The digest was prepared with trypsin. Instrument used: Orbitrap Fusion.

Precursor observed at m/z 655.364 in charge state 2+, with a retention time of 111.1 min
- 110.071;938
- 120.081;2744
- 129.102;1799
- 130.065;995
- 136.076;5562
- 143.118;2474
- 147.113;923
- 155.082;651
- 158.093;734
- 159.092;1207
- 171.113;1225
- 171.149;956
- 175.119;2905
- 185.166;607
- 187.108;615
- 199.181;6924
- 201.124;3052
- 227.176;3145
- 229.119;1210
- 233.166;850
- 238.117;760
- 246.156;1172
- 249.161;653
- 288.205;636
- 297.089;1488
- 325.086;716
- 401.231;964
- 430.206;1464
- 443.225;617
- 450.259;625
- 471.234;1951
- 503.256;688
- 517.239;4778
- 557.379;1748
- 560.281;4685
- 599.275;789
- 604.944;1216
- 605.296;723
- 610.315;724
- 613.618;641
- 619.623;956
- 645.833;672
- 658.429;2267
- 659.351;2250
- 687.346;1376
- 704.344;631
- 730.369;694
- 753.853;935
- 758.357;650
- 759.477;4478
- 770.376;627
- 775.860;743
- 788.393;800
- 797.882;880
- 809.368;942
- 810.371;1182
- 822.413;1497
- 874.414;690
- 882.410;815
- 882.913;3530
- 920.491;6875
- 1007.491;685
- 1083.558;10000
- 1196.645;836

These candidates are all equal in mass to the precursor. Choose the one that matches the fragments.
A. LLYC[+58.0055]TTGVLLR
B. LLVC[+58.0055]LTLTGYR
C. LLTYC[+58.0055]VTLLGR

The answer is A.

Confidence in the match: confident, 99%
Interpreted peaks: 175.119 y1, 288.205 y2, 557.379 y5, 658.429 y6, 759.477 y7, 920.491 y8, 1083.558 y9, 1196.645 y10, 227.176 b2, 810.371 b7, 158.093 y1-NH3, 199.181 a2, 297.089 internal YC[+58.0055]-CO, 325.086 internal YC[+58.0055], 136.076 Y immonium